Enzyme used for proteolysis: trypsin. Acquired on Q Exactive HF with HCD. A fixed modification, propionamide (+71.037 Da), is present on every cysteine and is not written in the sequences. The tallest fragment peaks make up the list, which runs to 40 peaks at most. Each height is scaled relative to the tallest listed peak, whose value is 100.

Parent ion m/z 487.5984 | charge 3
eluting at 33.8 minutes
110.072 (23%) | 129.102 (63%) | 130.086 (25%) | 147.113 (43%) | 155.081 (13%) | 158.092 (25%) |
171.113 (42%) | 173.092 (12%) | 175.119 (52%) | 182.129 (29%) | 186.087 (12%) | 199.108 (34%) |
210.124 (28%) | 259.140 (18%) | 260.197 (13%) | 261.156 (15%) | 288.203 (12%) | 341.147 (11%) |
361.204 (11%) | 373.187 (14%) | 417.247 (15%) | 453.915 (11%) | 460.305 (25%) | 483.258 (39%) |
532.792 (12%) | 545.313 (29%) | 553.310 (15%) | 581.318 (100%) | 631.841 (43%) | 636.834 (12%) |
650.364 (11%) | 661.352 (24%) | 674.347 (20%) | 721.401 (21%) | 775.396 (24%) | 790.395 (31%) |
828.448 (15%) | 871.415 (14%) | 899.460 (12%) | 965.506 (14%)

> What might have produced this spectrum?
#1 TPTPVHYRPHGAK, probability 0.99

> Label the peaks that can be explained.
| m/z | ion |
|---|---|
| 581.318 | y10²⁺ |
| 129.102 | y1-H2O |
| 147.113 | y1 |
| 631.841 | y11²⁺ |
| 171.113 | a2 |
| 483.258 | y8²⁺ |
| 199.108 | b2 |
| 130.086 | y1-NH3 |
| 110.072 | immonium H |
| 828.448 | y7 |
| 965.506 | y8 |
| 532.792 | y9²⁺ |
| 453.915 | y12³⁺ |